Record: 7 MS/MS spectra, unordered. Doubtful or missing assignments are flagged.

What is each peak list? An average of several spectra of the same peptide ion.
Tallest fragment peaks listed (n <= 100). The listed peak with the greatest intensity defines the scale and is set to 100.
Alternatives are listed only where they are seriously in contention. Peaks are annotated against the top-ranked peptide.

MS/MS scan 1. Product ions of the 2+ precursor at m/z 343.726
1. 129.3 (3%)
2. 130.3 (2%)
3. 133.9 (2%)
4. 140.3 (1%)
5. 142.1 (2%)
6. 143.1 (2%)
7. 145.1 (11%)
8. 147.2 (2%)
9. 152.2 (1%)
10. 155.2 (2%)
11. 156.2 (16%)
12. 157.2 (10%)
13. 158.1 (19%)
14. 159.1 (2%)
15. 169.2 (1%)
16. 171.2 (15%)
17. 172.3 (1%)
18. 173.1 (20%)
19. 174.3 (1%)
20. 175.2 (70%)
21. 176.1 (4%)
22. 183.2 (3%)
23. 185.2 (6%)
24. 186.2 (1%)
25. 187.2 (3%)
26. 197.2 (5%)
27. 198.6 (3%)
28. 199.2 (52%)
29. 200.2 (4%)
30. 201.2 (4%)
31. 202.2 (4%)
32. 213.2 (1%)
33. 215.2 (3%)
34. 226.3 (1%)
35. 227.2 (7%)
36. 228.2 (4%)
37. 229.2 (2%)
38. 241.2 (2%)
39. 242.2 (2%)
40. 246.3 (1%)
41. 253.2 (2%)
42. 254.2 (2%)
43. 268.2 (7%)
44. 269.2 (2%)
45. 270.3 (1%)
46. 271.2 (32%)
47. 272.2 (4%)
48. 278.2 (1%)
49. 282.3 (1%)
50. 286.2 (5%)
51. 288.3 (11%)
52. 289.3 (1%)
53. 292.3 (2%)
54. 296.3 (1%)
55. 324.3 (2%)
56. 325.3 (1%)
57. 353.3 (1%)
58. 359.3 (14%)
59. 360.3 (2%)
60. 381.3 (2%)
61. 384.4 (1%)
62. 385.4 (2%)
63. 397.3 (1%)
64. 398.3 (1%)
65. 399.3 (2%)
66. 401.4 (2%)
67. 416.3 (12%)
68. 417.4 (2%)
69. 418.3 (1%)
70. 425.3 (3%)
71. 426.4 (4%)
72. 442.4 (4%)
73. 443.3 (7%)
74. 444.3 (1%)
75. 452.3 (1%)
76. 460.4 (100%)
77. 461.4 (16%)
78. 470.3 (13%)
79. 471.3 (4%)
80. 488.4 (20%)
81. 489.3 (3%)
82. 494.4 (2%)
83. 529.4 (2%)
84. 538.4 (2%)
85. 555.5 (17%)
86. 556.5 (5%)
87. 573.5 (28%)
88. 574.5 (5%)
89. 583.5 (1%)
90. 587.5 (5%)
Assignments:
| m/z | ion |
|---|---|
| 460.4 | y5 |
| 573.5 | y6 +I |
| 555.5 | b6 |
| 199.2 | a2 |
| 461.4 | y5+i |
| 556.5 | b6+i |
| 574.5 | y6+i |
Proposed sequence: IIASGLL (90%)
Matched intensity: 34%

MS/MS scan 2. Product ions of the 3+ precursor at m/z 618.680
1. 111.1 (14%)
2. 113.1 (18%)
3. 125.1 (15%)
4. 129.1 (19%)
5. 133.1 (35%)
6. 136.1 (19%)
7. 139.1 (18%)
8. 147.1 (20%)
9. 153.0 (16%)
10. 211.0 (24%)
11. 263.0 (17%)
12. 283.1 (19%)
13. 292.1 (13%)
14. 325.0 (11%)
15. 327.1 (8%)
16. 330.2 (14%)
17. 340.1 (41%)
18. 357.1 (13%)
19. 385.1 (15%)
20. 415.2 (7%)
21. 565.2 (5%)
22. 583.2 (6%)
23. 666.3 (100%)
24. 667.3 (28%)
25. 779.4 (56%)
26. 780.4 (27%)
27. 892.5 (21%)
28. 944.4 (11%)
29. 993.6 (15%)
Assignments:
| m/z | ion |
|---|---|
| 147.1 | y1 +K |
| 666.3 | y6 |
| 779.4 | y7 +L |
| 892.5 | y8 +L |
| 993.6 | y9 +T |
| 129.1 | y1-H2O |
| 330.2 | b3-H2O |
| 944.4 | b9-H2O |
| 136.1 | imm(Y) |
| 667.3 | y6+i |
| 780.4 | y7+i |
Proposed sequence: IFSSPLESTLLYVISGK (90%)
Matched intensity: 53%

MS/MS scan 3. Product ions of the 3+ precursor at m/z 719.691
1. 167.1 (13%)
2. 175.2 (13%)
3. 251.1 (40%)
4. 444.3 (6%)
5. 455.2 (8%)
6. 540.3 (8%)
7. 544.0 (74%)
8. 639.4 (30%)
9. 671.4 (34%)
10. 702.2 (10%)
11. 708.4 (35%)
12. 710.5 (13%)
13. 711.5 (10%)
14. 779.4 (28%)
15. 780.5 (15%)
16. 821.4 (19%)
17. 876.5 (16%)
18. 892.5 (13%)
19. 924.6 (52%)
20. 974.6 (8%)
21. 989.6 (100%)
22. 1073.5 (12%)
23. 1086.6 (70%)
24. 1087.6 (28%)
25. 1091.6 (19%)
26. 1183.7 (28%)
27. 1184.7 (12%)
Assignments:
| m/z | ion |
|---|---|
| 708.4 | y8 |
| 821.4 | y9 +I |
| 892.5 | y10 +A |
| 989.6 | y11 +P |
| 1086.6 | y12 +P |
| 544.0 | y12^2 |
| 1183.7 | y13 +P |
| 639.4 | b7 |
| 710.5 | b8 +A |
| 974.6 | b10 +S[Phospho]P |
| 779.4 | b9-H3PO4 |
| 876.5 | b10-H3PO4 |
| 540.3 | a6 |
| 780.5 | b9-H3PO4+i |
| 1087.6 | y12+i |
| 1184.7 | y13+i |
Proposed sequence: KGDGLPAAS[Phospho]PPPPAIASSSSAAK (90%)
Matched intensity: 70%

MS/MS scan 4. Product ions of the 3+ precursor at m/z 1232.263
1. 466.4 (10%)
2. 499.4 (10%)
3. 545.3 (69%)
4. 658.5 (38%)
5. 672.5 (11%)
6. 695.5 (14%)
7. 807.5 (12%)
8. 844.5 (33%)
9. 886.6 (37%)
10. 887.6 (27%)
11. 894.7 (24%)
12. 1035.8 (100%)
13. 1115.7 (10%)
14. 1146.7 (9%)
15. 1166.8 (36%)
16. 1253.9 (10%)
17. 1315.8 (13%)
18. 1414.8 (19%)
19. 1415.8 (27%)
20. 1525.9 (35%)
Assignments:
| m/z | ion |
|---|---|
| 886.6 | y7 |
| 1414.8 | y12 |
| 466.4 | b4 |
| 894.7 | b8 |
| 1415.8 | b13 |
Proposed sequence: IRPVLDTVATVSYELDDTEYGENEVNDPWVQK (60%)

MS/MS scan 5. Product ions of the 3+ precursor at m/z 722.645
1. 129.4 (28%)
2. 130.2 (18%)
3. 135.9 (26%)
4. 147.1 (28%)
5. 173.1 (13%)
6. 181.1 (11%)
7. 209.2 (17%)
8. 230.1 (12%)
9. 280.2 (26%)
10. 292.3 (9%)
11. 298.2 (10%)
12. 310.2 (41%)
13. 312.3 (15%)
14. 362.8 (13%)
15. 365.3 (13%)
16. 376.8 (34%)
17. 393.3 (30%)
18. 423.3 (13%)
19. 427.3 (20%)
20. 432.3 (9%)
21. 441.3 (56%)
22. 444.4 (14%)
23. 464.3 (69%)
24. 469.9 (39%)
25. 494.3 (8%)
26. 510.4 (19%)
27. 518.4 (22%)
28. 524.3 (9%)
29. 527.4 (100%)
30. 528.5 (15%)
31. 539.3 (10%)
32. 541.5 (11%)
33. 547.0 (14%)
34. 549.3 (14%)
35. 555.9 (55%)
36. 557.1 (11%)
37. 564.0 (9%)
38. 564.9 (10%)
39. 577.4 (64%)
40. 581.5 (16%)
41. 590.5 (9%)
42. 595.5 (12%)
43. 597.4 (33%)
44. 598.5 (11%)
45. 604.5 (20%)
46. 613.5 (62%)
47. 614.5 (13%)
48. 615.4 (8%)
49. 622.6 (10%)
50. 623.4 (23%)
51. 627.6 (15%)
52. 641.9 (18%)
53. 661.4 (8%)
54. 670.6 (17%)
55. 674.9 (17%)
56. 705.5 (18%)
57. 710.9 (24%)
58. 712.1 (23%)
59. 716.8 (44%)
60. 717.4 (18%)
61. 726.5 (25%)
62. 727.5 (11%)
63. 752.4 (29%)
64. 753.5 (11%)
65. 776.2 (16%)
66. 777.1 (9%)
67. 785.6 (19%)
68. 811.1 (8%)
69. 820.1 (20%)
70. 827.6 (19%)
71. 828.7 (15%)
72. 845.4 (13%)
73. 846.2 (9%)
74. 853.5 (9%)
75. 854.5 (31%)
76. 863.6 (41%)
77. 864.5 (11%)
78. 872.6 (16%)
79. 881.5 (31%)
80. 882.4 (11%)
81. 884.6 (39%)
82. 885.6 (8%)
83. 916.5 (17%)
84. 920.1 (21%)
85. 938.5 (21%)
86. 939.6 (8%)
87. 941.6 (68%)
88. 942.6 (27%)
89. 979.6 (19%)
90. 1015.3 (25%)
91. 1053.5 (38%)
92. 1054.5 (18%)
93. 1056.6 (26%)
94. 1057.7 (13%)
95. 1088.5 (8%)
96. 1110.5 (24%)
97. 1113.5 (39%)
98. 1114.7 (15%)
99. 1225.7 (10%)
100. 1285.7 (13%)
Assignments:
| m/z | ion |
|---|---|
| 147.1 | y1 +K |
| 310.2 | y2 +Y |
| 423.3 | y3 +L |
| 510.4 | y4 +S |
| 597.4 | y5 +S |
| 726.5 | y6 +E |
| 827.6 | y7 +T |
| 884.6 | y8 +G |
| 941.6 | y9 +G |
| 1056.6 | y10 +N[Deamidated] |
| 1113.5 | y11 +G |
| 1285.7 | y13 +GD |
| 979.6 | y18^2 |
| 1015.3 | y19^2 +A |
| 209.2 | b2 +HA |
| 365.3 | b3 +R |
| 494.3 | b4 +E |
| 623.4 | b5 +E |
| 312.3 | b5^2 |
| 752.4 | b6 +E |
| 376.8 | b6^2 |
| 881.5 | b7 +E |
| 441.3 | b7^2 |
| 938.5 | b8 +G |
| 469.9 | b8^2 |
| 1053.5 | b9 +D |
| 527.4 | b9^2 |
| 1110.5 | b10 +G |
| 555.9 | b10^2 |
| 613.5 | b11^2 +N[Deamidated] |
| 641.9 | b12^2 +G |
| 670.6 | b13^2 +G |
| 785.6 | b15^2 +TE |
| 872.6 | b17^2 +SS |
| 604.5 | b11-H2O^2 |
| 820.1 | b16-H2O^2 |
| 920.1 | b18-H2O^2 |
| 716.8 | p-H2O^3 |
| 598.5 | y5+i |
| 727.5 | y6+i |
| 753.5 | b6+i |
| 882.4 | b7+i |
| 885.6 | y8+i |
| 939.6 | b8+i |
| 942.6 | y9+i |
| 1054.5 | b9+i |
| 1057.7 | y10+i |
| 1114.7 | y11+i |
Proposed sequence: HAREEEEGDGN[Deamidated]GGTESSLYK (99%)
Matched intensity: 59%

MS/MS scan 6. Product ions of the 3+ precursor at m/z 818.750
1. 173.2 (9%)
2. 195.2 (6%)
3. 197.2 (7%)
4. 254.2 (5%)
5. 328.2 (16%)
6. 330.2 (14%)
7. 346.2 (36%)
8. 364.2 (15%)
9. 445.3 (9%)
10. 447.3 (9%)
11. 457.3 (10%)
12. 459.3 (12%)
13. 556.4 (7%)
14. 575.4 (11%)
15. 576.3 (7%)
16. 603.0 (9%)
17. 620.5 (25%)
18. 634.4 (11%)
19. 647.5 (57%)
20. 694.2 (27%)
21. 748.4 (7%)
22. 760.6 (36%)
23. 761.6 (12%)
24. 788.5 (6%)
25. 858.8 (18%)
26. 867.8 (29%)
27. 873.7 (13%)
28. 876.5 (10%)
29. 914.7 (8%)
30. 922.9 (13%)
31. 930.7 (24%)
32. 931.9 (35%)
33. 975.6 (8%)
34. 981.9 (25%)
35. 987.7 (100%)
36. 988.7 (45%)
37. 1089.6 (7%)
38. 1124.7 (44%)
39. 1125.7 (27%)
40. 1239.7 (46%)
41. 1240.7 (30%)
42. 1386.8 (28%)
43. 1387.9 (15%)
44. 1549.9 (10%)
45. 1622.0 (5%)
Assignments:
| m/z | ion |
|---|---|
| 647.5 | y5 |
| 760.6 | y6 +L |
| 873.7 | y7 +I |
| 930.7 | y8 +G |
| 987.7 | y9 +G |
| 1124.7 | y10 +H |
| 1239.7 | y11 +N[Deamidated] |
| 620.5 | y11^2 |
| 1386.8 | y12 +F |
| 694.2 | y12^2 |
| 1549.9 | y13 +Y |
| 867.8 | y15^2 +LA |
| 931.9 | y16^2 +E |
| 981.9 | y17^2 +V |
| 364.2 | b3 +FDT |
| 346.2 | b3-H2O |
| 761.6 | y6+i |
| 988.7 | y9+i |
| 1125.7 | y10+i |
| 1240.7 | y11+i |
| 1387.9 | y12+i |
Proposed sequence: FDTEVELAYFN[Deamidated]HGGILPYVIR (99%)
Matched intensity: 75%

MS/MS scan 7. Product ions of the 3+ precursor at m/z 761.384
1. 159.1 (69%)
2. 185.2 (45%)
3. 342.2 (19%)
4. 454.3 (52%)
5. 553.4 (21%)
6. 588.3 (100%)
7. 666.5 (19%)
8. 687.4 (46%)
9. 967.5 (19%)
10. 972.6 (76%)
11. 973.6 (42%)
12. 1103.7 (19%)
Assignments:
| m/z | ion |
|---|---|
| 588.3 | y6 |
| 687.4 | y7 +V |
| 972.6 | y10 +GLD |
| 1103.7 | y11 +M |
| 553.4 | b6 |
| 666.5 | b7 +I |
| 185.2 | a2 |
| 159.1 | imm(W) |
| 973.6 | y10+i |
Proposed sequence: IVPATAIPDDWMGLDVGPDATK (90%)
Matched intensity: 83%

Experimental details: The origin of the sample is Zea mays. The peptide ions were fragmented by HCD. Expect fragment mass errors of up to 0.5 m/z.